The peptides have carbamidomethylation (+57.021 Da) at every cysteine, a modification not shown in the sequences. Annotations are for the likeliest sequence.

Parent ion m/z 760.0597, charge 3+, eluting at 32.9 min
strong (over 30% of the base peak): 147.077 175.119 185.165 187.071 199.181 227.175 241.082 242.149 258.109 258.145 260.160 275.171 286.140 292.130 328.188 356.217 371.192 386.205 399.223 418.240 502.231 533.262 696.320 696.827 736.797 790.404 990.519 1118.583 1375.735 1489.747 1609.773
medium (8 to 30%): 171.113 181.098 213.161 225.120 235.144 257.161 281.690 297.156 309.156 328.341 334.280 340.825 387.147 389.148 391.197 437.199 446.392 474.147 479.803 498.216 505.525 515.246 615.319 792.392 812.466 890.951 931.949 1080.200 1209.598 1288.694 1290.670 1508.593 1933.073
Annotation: 175.119 [y1], 418.240 [y3], 533.262 [y4], 790.404 [y6], 990.519 [y8], 1118.583 [y10], 1288.694 [y12], 1375.735 [y13], 1489.747 [y14], 890.951 [y16^2], 213.161 [b2], 328.188 [b3], 399.223 [b4], 931.949 [y17-NH3^2], 185.165 [a2], 242.149 [LGA internal], 258.145 [SGL internal], 286.140 [VDA internal], 391.197 [VYQ internal]
Sequence: LVDAVYQNSGLGASIEKDKDR (firm, 99%)
Modified residues: none
Elemental formula: C97H160N28O35
Calculated monoisotopic mass: 2277.1601 Da
Precursor error: -1.2 ppm
Share of listed intensity explained: 41%
Bond coverage: 13 of 20
Protein: Saccharolysin (MMYC01_204941, A0A175W1E2)
Location: 114-134

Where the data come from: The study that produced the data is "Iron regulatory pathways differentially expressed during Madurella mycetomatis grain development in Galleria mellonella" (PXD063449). organism=Madurella mycetomatis. Protease for the digest: trypsin. Acquisition details: instrument Q Exactive, fragmentation HCD.